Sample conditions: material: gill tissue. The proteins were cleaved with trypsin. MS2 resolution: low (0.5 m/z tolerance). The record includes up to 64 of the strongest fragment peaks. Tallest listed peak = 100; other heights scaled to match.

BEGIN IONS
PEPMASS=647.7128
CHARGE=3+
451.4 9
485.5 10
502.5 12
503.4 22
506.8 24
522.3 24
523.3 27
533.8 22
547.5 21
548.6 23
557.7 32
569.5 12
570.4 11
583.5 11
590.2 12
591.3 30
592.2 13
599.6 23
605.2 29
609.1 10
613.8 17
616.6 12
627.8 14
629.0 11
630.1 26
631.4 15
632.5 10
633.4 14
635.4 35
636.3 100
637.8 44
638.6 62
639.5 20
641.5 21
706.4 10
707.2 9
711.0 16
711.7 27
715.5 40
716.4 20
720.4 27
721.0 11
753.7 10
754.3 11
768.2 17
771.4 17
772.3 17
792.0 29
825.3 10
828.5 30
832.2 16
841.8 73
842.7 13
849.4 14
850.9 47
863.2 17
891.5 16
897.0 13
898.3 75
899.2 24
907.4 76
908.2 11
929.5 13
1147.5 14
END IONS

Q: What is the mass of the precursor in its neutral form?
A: 1940.117 Da = 3 × (m/z − 1.00728).

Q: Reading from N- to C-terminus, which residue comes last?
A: Lysine (K)

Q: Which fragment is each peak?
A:
503.4 y5
616.6 y6 +I
715.5 y7 +V
828.5 y8 +I
929.5 y9 +T
533.8 y10 2+ +H
850.9 y15 2+
907.4 y16 2+ +L
506.8 b8 2+
557.7 b9 2+ +T
898.3 b16 2+
631.4 b5-H2O
720.4 y13 2+ or b12 2+
716.4 y7 iso1

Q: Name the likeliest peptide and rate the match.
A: KLFLFPEHTIVIPTTGK
Probability correct: 99%

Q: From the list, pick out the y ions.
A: y5, y6, y7, y8, y9, y10, y15 and y16.

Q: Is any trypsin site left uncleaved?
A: It contains 1, located after K1.